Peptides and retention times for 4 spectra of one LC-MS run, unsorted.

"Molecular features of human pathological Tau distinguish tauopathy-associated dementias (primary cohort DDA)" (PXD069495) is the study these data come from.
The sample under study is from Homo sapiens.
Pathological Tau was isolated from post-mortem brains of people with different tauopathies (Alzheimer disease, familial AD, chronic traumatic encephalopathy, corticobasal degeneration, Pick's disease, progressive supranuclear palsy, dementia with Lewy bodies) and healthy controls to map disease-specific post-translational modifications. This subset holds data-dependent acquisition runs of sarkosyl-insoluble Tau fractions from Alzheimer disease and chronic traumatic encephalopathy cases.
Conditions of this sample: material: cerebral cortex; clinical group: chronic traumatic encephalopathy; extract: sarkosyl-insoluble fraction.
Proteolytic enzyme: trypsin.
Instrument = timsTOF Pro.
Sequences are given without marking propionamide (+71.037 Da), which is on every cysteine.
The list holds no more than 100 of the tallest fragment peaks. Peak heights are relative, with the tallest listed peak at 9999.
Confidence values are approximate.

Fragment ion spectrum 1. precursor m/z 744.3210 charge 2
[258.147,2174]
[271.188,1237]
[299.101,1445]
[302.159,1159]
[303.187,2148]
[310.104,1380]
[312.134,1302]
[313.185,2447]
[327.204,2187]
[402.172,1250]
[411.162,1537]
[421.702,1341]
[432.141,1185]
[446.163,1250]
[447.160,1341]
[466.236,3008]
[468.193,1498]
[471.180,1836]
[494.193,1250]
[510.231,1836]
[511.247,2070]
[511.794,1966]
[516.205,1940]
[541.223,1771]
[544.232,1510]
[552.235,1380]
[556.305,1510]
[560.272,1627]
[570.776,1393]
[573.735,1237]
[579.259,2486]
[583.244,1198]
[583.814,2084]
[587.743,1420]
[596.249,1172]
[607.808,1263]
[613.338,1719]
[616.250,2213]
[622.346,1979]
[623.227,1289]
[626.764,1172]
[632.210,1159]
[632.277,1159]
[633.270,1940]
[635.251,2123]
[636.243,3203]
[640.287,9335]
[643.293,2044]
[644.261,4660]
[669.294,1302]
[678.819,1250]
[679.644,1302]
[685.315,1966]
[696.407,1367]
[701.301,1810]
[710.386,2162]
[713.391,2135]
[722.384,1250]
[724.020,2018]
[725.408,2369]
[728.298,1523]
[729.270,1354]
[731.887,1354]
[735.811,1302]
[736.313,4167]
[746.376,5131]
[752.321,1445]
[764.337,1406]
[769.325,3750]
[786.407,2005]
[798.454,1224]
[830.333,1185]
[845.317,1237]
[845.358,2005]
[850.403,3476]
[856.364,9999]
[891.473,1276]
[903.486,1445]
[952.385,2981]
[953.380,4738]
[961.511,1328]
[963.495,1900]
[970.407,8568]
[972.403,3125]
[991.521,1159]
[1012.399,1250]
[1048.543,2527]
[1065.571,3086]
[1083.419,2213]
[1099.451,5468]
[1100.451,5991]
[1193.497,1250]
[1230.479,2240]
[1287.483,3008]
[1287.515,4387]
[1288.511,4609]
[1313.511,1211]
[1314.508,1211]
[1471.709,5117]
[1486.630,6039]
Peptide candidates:
1) SIGMENSECYQR | 0.99
Assignments: y3 +YQR = 466.236, y4 +C = 640.287, y5 +E = 769.325, y6 +S = 856.364, y7 +N = 970.407, y8 +E = 1099.451, y9 +M = 1230.479, y10 +G = 1287.515, y10^2 = 644.261, b3 +SIG = 258.147, b6 +MEN = 632.277, b11 = 1313.511, y7-H2O = 952.385, y7-NH3 = 953.380, y8-H2O^2 = 541.223, y10-H2O^2 = 635.251, b7-H2O = 701.301, b8-H2O = 830.333, precursor-NH3^2 = 735.811, y8+i = 1100.451, y10+i = 1288.511, b11+i = 1314.508
Elution time: 28.6 minutes

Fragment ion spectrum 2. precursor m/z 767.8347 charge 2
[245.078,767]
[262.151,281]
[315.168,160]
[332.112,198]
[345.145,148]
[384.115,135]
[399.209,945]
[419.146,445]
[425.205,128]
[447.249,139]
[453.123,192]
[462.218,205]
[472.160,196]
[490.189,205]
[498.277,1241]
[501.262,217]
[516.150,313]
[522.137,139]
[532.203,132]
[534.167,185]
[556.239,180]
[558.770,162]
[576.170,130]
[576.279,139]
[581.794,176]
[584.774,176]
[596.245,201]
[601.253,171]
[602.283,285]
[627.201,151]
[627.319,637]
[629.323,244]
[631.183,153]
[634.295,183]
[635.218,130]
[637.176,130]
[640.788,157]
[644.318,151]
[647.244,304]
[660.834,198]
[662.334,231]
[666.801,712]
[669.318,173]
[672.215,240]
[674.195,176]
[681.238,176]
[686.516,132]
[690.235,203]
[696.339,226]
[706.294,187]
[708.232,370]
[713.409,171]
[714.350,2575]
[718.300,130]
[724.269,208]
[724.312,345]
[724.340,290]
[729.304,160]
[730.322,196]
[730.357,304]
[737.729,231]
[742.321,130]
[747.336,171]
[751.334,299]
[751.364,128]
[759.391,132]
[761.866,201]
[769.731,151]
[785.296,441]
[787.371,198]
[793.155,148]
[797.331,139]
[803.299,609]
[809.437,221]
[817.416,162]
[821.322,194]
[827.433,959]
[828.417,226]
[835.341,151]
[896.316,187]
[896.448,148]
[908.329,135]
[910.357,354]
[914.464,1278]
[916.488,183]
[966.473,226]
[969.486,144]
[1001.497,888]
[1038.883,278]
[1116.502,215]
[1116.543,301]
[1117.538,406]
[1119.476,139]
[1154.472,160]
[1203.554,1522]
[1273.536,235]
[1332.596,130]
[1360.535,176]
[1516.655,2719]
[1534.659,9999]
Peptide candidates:
1) SDESDSSLSEVHSR | 0.99
Assignments: y2 +SR = 262.151, y3 +H = 399.209, y4 +V = 498.277, y5 +E = 627.319, y6 +S = 714.350, y7 +L = 827.433, y8 +S = 914.464, y9 +S = 1001.497, y10^2 +D = 558.770, y11 +S = 1203.554, y11^2 = 602.283, y12 +E = 1332.596, y12^2 = 666.801, y13^2 +D = 724.312, b3 +SDE = 332.112, b4 +S = 419.146, b5 +D = 534.167, b7 +SS = 708.232, b8 +L = 821.322, b13 = 1360.535, y6-H2O = 696.339, y7-H2O = 809.437, y8-H2O = 896.448, b5-H2O = 516.150, b8-H2O = 803.299, precursor = 1534.659
Elution time: 16.5 minutes

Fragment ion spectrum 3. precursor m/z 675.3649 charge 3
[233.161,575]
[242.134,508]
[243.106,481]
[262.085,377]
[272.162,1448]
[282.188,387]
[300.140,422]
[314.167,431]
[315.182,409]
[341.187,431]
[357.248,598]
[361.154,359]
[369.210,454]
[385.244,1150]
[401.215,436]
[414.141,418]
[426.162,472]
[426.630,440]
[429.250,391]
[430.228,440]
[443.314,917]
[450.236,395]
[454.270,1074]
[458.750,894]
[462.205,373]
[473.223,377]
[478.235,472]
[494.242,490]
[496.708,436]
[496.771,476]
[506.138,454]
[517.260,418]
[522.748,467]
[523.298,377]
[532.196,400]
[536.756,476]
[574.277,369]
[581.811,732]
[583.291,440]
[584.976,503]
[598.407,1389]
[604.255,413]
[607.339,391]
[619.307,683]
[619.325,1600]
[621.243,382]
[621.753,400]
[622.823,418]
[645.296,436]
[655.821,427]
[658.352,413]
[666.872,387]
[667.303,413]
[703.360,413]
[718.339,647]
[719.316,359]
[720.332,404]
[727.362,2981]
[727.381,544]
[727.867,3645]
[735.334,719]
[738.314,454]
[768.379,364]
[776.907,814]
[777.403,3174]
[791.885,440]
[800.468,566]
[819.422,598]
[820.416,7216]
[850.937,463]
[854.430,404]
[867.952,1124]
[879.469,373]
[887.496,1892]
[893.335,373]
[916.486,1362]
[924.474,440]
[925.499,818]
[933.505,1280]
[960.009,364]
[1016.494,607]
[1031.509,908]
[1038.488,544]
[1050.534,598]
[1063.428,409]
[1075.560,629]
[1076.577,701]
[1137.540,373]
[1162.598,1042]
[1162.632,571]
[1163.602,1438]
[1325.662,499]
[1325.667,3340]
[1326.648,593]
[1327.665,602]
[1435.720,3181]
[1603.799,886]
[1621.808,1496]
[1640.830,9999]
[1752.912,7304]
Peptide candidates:
1) SALLSVQYSSTSSDRPVVK | 0.99
Assignments: y5 = 598.407, y7 +SD = 800.468, y8 +S = 887.496, y10 +ST = 1075.560, y11 +S = 1162.598, y11^2 = 581.811, y12 +Y = 1325.667, y13^2 +Q = 727.362, y14^2 +V = 776.907, y15^2 +S = 820.416, y16 +L = 1752.912, y16^3 = 584.976, y17^2 +L = 933.505, b3 +SAL = 272.162, b4 +L = 385.244, b15^2 = 791.885, y13-H2O = 1435.720, y14-NH3^2 = 768.379, y15-H2O = 1621.808, y16-H2O^2 = 867.952, y18-H2O^2 = 960.009, b5-H2O = 454.270, a4 = 357.248, y13^2+i = 727.867, y11+i = 1163.602
Elution time: 47.5 minutes

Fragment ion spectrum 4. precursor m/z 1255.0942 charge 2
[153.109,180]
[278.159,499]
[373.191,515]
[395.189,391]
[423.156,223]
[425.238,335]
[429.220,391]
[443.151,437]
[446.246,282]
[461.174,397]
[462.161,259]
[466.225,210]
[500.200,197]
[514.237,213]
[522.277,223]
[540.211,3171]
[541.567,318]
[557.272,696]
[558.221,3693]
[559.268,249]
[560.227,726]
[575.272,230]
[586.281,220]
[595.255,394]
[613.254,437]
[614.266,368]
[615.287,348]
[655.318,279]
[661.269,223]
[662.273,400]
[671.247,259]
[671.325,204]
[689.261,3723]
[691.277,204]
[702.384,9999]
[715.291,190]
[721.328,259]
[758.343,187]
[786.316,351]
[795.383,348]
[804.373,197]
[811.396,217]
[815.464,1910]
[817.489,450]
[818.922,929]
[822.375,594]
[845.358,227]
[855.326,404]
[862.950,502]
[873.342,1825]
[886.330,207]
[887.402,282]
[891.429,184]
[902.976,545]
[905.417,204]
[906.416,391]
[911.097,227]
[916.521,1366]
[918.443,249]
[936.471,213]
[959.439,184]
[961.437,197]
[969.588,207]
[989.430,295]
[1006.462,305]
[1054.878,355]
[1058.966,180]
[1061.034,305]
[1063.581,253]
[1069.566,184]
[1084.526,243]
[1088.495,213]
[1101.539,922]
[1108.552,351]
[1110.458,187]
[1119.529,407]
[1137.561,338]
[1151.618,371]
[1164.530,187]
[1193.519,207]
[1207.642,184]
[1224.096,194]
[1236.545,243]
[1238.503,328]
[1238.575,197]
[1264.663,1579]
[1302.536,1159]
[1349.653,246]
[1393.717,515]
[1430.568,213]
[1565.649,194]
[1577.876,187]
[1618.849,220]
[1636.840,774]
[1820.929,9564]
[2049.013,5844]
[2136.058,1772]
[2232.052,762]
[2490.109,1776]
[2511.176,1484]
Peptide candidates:
1) (pyro)-QFDSPMPSPFQGGSFTLPLDVMK | 0.99
Assignments: y6 = 702.384, y7 +L = 815.464, y8 +T = 916.521, y9 +F = 1063.581, y11 +GS = 1207.642, y12 +G = 1264.663, y15 +PFQ = 1636.840, y15^2 = 818.922, y17 +PS = 1820.929, y19 +PM = 2049.013, y20 +S = 2136.058, b4 = 461.174, b5 +P = 558.221, b6 +M = 689.261, b7 +P = 786.316, b8 +S = 873.342, b12 = 1302.536, b21 = 2232.052, y15-H2O = 1618.849, b4-H2O = 443.151, b5-H2O = 540.211, b6-H2O = 671.247, b8-H2O = 855.326, a6 = 661.269, int PLDV = 425.238, int PSPFQ = 557.272
Elution time: 102.5 minutes